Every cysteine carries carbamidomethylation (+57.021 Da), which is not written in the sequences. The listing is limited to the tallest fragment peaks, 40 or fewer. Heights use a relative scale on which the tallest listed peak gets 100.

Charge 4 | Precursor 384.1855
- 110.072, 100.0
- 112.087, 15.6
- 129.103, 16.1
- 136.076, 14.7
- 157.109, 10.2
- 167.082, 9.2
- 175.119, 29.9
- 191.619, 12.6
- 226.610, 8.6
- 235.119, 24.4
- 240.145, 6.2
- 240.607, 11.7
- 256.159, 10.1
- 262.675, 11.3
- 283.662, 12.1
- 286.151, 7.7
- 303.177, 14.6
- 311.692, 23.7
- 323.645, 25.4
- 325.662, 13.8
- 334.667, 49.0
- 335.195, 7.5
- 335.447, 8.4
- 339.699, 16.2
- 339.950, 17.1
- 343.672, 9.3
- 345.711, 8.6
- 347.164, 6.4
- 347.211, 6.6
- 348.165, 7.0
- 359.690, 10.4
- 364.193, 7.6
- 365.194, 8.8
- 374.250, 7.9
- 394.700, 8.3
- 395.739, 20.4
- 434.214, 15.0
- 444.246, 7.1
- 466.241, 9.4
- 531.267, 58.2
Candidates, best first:
1. RRS[Phospho]PS[Phospho]PAPPPRR (prob. 0.99)
PTMs: phosphorylation on S3 and phosphorylation on S5 | Molecular formula: C58H102N24O21P2 | Matched intensity: 28% | Stretches of unproven order: P4-S5, P8-R11
Interpreted peaks: immonium R-NH3 (112.087) | b2^2 (157.109) | y1 (175.119) | b3-H3PO4^2 (191.619) | b4-H3PO4^2 (240.145) | b3^2 (240.607) | y5-NH3^2 (303.177) | y5^2 (311.692) | b5-H3PO4^2 (323.645) | y6^2 (347.211) | parent-H3PO4^4 (359.690) | y7^2 (395.739)

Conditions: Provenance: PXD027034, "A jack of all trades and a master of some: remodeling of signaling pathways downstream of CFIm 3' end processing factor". The sample under study is from Homo sapiens. Sample details: material: cultured cells (cell line). Acquisition instrument: Q Exactive HF.